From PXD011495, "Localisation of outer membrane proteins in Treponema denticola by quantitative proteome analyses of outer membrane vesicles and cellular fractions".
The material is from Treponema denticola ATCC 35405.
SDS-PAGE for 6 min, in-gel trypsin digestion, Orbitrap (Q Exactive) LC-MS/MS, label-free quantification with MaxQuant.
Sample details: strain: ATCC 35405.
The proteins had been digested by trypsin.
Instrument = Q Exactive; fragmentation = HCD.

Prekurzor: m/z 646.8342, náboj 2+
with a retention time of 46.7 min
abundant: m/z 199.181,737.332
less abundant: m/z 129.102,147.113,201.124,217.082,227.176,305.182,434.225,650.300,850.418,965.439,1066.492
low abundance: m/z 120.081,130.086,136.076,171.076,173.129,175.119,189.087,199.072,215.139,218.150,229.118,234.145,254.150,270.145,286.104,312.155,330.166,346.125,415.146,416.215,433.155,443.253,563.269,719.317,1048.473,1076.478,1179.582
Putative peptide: LLTDISSEESAK (secure, 99%)
Modifications: none | Chemical formula: C54H93N13O23 | Calculated mass: 1291.6507 Da | Protein match: Histidine--tRNA ligase (hisS, P60920) | Residues: 203-214 | Species: Treponema denticola | Order taken from the database: none
Matched peaks:
m/z 199.181: a2+
m/z 737.332: y7+
m/z 1066.492: y10+
m/z 227.176: b2+
m/z 129.102: y1-H2O+
m/z 850.418: y8+
m/z 305.182: y3+
m/z 147.113: y1+
m/z 650.300: y6+
m/z 965.439: y9+
m/z 434.225: y4+
m/z 217.082: int TD
m/z 201.124: y2-NH3+
m/z 330.166: int LTD
m/z 130.086: y1-NH3+
m/z 218.150: y2+
m/z 215.139: int LT
m/z 312.155: int LTD-H2O
m/z 563.269: y5+
m/z 416.215: y4-H2O+
m/z 189.087: int TD-CO
m/z 433.155: int SSEE
m/z 443.253: b4+
m/z 346.125: int SEE
m/z 199.072: int TD-H2O
m/z 1179.582: y11+
m/z 719.317: y7-H2O+
m/z 1048.473: y10-H2O+
m/z 229.118: int DI